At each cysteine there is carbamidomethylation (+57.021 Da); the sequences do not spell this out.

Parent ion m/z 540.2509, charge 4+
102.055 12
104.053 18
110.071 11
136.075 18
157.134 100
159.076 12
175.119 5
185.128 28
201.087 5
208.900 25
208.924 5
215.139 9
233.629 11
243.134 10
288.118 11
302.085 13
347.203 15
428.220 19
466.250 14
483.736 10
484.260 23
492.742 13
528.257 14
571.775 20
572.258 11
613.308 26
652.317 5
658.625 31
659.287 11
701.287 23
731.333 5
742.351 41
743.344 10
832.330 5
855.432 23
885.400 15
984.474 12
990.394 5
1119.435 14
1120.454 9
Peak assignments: imm. E 102.055 | imm. M 104.053 | imm. H 110.071 | a2+ 157.134 | int. SA 159.076 | y1+ 175.119 | b2+ 185.128 | int. AE 201.087 | int. EL-CO 215.139 | y4-H2O++ 233.629 | int. EL 243.134 | int. SAE 288.118 | y3+ 347.203 | y7++ 428.220 | y4-H2O+ 466.250 | y8-H2O++ 483.736 | y4+ 484.260 | y8++ 492.742 | y9++ 528.257 | y10++ 571.775 | y5+ 613.308 | y17+++ 658.625 | y6+ 742.351 | y7+ 855.432 | b8+ 885.400 | y8+ 984.474
Peptide: ALADRNDEMSAELEEHATR
Confidence: 0.99
PTMs: none
Precursor mass error: -0.5 ppm
Backbone bonds with an ion: 11 of 18
Order not shown by the fragments: A1-L2, A3-E8, A17-T18

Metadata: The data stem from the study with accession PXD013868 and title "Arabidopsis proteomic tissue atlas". The sample was obtained from Arabidopsis thaliana. Sample conditions: strain: Columbia-0; genotype: wild type. The peptides come from proteins digested with trypsin. Fragmentation was carried out by HCD, with Q Exactive HF as the instrument.